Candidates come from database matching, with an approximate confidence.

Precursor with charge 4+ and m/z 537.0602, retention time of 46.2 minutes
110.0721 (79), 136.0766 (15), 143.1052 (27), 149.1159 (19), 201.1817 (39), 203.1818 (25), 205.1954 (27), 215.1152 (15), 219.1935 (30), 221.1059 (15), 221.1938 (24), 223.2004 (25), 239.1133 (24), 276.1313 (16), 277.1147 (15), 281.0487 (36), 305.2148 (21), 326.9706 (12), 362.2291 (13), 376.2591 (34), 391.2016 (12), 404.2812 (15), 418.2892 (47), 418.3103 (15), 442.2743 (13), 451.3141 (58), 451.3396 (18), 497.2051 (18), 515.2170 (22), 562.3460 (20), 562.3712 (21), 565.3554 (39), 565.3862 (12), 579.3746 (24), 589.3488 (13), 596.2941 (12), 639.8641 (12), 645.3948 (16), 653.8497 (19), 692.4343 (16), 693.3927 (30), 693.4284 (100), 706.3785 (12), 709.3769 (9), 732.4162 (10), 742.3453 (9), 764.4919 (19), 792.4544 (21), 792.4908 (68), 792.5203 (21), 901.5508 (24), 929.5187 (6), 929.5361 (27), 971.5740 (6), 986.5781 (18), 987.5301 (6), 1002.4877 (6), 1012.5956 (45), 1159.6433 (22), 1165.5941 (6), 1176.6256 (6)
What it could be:
* [+304.2054]-LFQVHTFEIFQK[+304.2054] (confidence 99%)
Mods: an iTRAQ 8-plex tag on the N-terminus and an iTRAQ 8-plex tag on K12
Molecular formula: C89[13C]14H157N23[15N]2O24
Error: -5.9 ppm
Backbone bonds with an ion: 9 of 11
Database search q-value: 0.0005
Source protein: Cation/H+ exchanger transmembrane domain-containing protein (TMCO3, A0ABI7YTH8)
Position in protein: 90-101
Organism: Felis catus
Matched peaks: 451.3141 [y1], 579.3746 [y2], 418.2892 [b1], 565.3554 [b2], 693.4284 [b3], 792.4908 [b4], 929.5361 [b5], 589.3488 [b7++], 653.8497 [b8++], 562.3460 [y2-NH3], 1012.5956 [b6-H2O], 1159.6433 [b7-H2O], 764.4919 [a4], 901.5508 [a5], 515.2170 [internal HTFE], 110.0721 [Imm-H]

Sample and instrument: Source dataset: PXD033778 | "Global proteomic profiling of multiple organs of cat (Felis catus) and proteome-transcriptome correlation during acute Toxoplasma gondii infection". The origin of the sample is Felis catus. Proteins were digested with trypsin. The spectra were recorded on TripleTOF 5600.